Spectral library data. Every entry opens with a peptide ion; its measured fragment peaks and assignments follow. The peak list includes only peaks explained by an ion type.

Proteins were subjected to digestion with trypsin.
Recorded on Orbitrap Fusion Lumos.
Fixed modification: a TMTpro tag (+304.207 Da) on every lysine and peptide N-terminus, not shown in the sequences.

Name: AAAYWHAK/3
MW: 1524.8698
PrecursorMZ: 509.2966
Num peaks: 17
110.071 62 imm(H)
159.092 37 imm(W)
209.103 6 HA internal
305.214 11 tag ion
330.212 32 y3++
376.251 15 b1+
447.288 29 b2+
451.320 54 y1+
502.769 8 b6++
518.325 72 b3+
522.357 100 y2+
653.394 21 a4+
659.415 29 y3+
681.388 77 b4+
839.473 12 a5+
845.498 7 y4+
867.466 23 b5+
P(correct): 0.99